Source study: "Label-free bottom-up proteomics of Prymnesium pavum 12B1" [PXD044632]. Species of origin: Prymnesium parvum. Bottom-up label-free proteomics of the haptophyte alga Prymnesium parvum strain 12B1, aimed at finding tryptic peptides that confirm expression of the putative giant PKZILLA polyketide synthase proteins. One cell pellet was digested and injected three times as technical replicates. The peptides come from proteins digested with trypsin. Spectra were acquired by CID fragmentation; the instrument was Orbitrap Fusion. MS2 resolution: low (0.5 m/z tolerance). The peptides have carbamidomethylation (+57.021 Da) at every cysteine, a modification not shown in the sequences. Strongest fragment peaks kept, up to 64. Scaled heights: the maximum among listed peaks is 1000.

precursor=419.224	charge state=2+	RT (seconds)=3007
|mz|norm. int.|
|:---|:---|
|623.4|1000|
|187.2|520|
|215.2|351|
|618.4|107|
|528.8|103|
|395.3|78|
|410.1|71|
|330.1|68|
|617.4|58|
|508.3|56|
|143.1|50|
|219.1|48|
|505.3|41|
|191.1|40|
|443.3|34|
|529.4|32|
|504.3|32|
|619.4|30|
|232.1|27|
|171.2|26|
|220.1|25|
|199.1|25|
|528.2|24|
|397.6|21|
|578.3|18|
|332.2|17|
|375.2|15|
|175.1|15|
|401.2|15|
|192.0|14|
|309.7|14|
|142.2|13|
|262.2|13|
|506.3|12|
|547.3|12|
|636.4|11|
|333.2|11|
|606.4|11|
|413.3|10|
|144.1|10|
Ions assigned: 232.1 = y2+ +GR, 395.3 = y3+ +Y, 508.3 = y4+ +L, 623.4 = y5+ +D, 215.2 = b2+ +TI, 330.1 = b3+ +D, 443.3 = b4+ +L, 187.2 = a2+
Interpretation: TIDLYGR (99%)
PTMs: none
Elemental formula: C37H60N10O12
Source protein: EF-hand domain-containing protein 1 (AB1Y20_007669, A0AB34IVV9)
Protein positions: 185-191
Species: Prymnesium parvum